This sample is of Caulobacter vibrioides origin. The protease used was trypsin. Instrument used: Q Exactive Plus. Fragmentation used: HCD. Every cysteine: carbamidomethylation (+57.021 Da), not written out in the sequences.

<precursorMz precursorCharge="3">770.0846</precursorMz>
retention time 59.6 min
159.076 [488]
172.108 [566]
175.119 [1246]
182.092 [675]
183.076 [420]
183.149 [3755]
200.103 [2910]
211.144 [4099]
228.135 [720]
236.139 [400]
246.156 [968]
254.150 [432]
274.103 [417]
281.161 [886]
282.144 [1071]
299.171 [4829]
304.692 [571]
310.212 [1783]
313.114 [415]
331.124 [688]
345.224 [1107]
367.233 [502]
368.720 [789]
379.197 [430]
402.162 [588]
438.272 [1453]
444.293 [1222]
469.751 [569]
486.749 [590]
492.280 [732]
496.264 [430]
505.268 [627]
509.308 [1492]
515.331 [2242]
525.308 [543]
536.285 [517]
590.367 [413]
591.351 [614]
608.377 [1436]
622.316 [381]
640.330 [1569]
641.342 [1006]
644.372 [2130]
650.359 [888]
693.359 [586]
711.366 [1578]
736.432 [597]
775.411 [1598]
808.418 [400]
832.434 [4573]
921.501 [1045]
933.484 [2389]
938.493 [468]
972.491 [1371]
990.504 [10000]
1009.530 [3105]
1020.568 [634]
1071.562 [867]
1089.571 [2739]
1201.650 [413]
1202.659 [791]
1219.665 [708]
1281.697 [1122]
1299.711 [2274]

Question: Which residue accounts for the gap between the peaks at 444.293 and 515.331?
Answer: Here the gap is 71.038, a match for alanine (A) with its residue mass of 71.037.

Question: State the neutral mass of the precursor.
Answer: By the relation M = (m/z − 1.00728) × 3, M is 2307.232 Da.

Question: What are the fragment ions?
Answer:
internal GT: 159.076
a_2: 172.108
y_1: 175.119
b_2-H2O: 182.092
b_2-NH3: 183.076
internal PL-CO: 183.149
b_2: 200.103
internal PL: 211.144
internal VQ: 228.135
y_2: 246.156
internal SDA: 274.103
b_3-H2O: 281.161
b_3-NH3: 282.144
b_3: 299.171
internal VPL: 310.212
internal QSD-H2O: 313.114
internal QSD: 331.124
y_3: 345.224
internal PLVG: 367.233
b_4-NH3: 379.197
internal QSDA: 402.162
internal PLVQ: 438.272
y_4: 444.293
y_10-H2O 2+: 486.749
b_5-NH3: 492.280
b_5: 509.308
y_5: 515.331
y_11-H2O 2+: 536.285
b_6-H2O: 590.367
b_6-NH3: 591.351
b_6: 608.377
internal PLVQSD: 640.330
y_6: 644.372
y_13 2+: 650.359
b_7: 736.432
y_7: 775.411
y_8: 832.434
y_9: 933.484
b_9: 938.493
y_10-H2O: 972.491
y_10: 990.504
b_10: 1009.530
y_11-H2O: 1071.562
y_11: 1089.571
b_12-H2O: 1201.650
y_12: 1202.659
b_12: 1219.665
y_13-H2O: 1281.697
y_13: 1299.711

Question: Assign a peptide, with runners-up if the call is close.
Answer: QAVPLVQSDAPLVGTGMEAVVAR (prob. 99%)

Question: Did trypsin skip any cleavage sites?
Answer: No, none.

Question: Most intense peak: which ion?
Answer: Peak at m/z 990.504, assigned y_10: the last 10 residues (GTGMEAVVAR), charge 1+.

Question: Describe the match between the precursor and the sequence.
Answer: The computed m/z is 770.0825; the error is therefore +2.7 ppm.

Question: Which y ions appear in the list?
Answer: y1, y2, y3, y4, y5, y6, y7, y8, y9, y10, y11, y12 and y13.